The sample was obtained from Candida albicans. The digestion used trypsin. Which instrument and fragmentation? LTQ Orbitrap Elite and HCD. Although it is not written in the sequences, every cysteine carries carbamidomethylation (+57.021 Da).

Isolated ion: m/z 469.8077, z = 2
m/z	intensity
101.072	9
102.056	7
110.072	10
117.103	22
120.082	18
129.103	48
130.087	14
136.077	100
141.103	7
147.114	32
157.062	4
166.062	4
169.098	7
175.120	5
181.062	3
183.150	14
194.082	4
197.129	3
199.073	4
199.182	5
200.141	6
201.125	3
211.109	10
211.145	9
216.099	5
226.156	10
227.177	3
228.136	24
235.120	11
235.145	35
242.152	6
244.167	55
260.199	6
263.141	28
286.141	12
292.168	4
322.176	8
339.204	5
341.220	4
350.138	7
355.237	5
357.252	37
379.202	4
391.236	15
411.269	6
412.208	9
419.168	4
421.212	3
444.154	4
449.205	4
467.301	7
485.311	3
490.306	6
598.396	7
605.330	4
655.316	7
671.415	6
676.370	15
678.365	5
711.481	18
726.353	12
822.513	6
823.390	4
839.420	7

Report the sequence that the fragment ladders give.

A precursor at m/z 469.8077 with charge 2+ means a neutral mass of 937.601 Da.

For the y series, read from the C-terminus and start from water plus a proton (19.018):
y1 147.114: +128.096 = K
y2 260.199: +113.085 = L/I
y3 357.252: +97.053 = P
y4 485.311: +128.059 = Q
y5 598.396: +113.085 = L/I
y6 711.481: +113.085 = L/I
End of the y ladder to MH+: 227.13 = a gap (could be A + R, or L/I + N, or Q + V, in either order)

Here is the b series, read from the N-terminus and starting from a proton (1.007):
b2 228.136: +227.129 = a gap (could be A + R, or L/I + N, or Q + V, in either order)
b3 341.220: +113.084 = L/I

Partial sequence: <gap 227.129>LLQPLK. L = Leu or Ile.

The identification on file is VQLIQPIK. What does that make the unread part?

227.129 Da is VQ, whose residues add up to 227.127.
Total: 937.596 Da calculated, 937.601 Da from the precursor.

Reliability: near certain, 99%
Ion assignments: y1 147.114; y2 260.199; y3 357.252; y4 485.311; y5 598.396; y6 711.481; b2 228.136; b3 341.220; y1-H2O 129.103; y1-NH3 130.087; y4-H2O 467.301; y7-NH3 822.513; b2-NH3 211.109; a2 200.141; int. IQP 339.204; int. QLI 355.237; immonium Q 101.072
Another precursor seems to contribute: VYADVFPK, 2+, precursor 469.76. Ions: y2 244.167; b2 263.141; y3 391.236; b4 449.205; y4 490.306; y5 605.330; y6 676.370